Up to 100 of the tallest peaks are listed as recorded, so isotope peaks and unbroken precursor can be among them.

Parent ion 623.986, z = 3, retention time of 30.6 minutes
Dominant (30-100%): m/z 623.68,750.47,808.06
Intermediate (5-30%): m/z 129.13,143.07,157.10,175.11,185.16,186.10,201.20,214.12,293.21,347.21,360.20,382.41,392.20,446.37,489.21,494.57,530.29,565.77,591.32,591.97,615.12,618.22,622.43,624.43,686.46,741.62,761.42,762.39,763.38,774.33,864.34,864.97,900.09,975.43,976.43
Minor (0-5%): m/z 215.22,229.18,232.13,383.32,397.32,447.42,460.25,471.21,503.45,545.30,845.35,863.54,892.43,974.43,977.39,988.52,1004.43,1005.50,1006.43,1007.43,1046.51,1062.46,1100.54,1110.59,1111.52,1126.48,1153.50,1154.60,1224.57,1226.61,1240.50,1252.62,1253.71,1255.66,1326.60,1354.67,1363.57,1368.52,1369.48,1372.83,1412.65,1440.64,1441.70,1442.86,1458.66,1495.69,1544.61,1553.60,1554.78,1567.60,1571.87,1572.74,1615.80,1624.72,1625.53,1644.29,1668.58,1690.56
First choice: AAIDQQLREAGVEEQGR
How sure: confident, 99%
PTMs: none; Elemental formula: C76H128N26O29; Calculated mass: 1868.9341 Da; Intensity explained: 46%; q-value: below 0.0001; Measured neutral mass: 1868.936 Da; Residues the ladder does not order: Q6-L7
Explained peaks: y1 at 175.11, y2 at 232.13, y3 at 360.20, y4 at 489.21, y5 at 618.22, y7 at 774.33, y8 at 845.35, y9 at 974.43, y10++ at 565.77, y12++ at 686.46, y13++ at 750.47, y14++ at 808.06, y15++ at 864.34, y16++ at 900.09, b2 at 143.07, b11 at 1153.50, y1-H2O at 157.10, y2-H2O at 214.12, y13-H2O++ at 741.62, b11 isotope at 1154.60

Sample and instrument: Proteolytic enzyme: trypsin. Mass spectrometer: Orbitrap Fusion. Fragmentation method: HCD. MS2 resolution: low (0.5 m/z tolerance).